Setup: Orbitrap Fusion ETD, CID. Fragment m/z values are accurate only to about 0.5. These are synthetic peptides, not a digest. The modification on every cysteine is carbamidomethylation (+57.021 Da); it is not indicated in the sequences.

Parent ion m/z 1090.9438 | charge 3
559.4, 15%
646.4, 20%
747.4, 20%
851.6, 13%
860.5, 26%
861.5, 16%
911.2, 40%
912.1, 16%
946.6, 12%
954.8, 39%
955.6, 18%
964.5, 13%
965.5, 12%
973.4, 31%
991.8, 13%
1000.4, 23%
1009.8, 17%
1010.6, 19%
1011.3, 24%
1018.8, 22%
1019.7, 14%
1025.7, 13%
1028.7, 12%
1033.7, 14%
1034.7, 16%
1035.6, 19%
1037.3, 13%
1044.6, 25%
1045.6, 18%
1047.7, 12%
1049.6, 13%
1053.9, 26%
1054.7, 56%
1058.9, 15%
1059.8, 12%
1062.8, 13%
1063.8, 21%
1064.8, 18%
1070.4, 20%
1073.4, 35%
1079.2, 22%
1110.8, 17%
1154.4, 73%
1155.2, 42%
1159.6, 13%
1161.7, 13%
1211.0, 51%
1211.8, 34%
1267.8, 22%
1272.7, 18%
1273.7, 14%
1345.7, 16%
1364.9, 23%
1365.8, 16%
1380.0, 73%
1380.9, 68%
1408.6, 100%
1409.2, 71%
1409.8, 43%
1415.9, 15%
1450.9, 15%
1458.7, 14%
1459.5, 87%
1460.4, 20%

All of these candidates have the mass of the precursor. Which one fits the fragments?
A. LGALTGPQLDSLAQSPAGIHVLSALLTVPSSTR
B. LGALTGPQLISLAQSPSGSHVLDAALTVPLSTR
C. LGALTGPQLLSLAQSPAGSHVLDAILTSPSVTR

The peptide is LGALTGPQLLSLAQSPAGSHVLDAILTSPSVTR (C).

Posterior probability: 99%
Identified fragments:
559.4,y5+
646.4,y6+
747.4,y7+
851.6,b9+
860.5,y8+
861.5,y8+ isotope
911.2,y18++
946.6,b10-H2O+
954.8,y19++
964.5,b10+
973.4,y9+
1000.4,b21++
1018.8,y20++
1044.6,y10+
1045.6,y10+ isotope
1110.8,y22++
1154.4,y23++
1159.6,y11+
1211.0,y24++
1272.7,y12+
1273.7,y12+ isotope
1345.7,b14-H2O+
1380.0,y27++
1408.6,y28++
1450.9,b15+
1458.7,y29++